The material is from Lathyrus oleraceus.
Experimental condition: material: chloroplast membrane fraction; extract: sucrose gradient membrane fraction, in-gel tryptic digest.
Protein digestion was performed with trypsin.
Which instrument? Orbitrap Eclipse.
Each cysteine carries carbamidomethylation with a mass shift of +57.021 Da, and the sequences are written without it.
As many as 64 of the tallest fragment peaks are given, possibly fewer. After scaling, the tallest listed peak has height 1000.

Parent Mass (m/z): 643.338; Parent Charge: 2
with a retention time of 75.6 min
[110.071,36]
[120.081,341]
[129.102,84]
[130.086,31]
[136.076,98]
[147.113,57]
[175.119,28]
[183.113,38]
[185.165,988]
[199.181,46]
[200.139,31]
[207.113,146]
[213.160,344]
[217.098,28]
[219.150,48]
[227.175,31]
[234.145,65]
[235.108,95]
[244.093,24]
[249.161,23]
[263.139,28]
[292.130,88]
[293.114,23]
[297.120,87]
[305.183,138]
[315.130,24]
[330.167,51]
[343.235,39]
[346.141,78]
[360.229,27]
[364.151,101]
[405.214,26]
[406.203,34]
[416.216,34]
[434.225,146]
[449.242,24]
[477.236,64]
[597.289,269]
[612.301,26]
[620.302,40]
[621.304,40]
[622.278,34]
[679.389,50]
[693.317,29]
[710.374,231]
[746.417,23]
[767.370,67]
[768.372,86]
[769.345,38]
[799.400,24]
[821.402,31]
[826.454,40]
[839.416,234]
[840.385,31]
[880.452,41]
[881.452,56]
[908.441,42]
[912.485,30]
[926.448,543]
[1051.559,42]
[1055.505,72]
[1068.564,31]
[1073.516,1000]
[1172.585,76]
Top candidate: LVFSELYEASK
Est. probability: 0.99
Mods: none
Explained intensity: 80%
Backbone bonds with an ion: 10 of 10
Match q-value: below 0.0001
Observed mass: 1284.661 Da
Fragment assignments: 1073.516: y9, 185.165: a2, 926.448: y8, 213.160: b2, 120.081: immonium F, 597.289: y5, 839.416: y7, 710.374: y6, 434.225: y4, 207.113: int FS-CO, 305.183: y3, 364.151: int FSE, 136.076: immonium Y, 235.108: int FS, 129.102: y1-H2O, 346.141: int FSE-H2O, 1172.585: y10, 1055.505: y9-H2O, 234.145: y2, 477.236: int FSEL, 147.113: y1, 330.167: int SEL, 908.441: y8-H2O, 416.216: y4-H2O, 130.086: y1-NH3, 821.402: y7-H2O, 217.098: int FS-H2O, 360.229: b3, 293.114: int YE